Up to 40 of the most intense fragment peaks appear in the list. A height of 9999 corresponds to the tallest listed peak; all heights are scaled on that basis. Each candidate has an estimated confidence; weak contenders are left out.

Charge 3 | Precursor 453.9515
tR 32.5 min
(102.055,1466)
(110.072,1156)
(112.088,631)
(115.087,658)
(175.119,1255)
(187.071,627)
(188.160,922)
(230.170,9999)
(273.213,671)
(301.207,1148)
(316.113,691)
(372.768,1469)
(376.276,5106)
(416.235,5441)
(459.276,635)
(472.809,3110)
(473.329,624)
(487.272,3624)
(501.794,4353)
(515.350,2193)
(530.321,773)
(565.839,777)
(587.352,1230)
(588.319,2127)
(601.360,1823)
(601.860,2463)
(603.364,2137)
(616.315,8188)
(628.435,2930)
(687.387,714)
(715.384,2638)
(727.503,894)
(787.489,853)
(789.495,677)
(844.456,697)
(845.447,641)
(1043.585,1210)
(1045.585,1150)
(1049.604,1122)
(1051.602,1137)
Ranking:
1) [TMT6plex]-ADAEVLRK[TMT6plex] (confidence 0.99)
Modified residues: a TMT 6/10/11-plex tag on the N-terminus and a TMT 6/10/11-plex tag on K8 | Chemical formula: C54[13C]8H108N14[15N]2O17 | Theoretical neutral mass: 1358.8287 Da | Mass error: +2.9 ppm | Bonds covered: 6 of 7 | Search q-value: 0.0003 | Source protein: Annexin A5 (Anxa5, P48036) | Residues: 17-24 | Order not shown by the fragments: L6-R7
Fragment ions:
y1 376.276
y4++ 372.768
y6++ 472.809
y7++ 530.321
b1 301.207
b2 416.235
b3 487.272
b4 616.315
b5 715.384
y2-NH3 515.350
y3-NH3 628.435
y4-NH3 727.503
a1 273.213
a3 459.276
a4 588.319
a5 687.387
int(DA) 187.071
int(DAE) 316.113
imm(E) 102.055
imm(R-NH3) 112.088
cleaved tag 230.170

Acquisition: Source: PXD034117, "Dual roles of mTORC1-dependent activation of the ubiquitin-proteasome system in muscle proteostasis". The biological material was derived from Mus musculus. Sample conditions: material: skeletal muscle. Proteolysis was carried out with trypsin. Acquired on Q Exactive HF.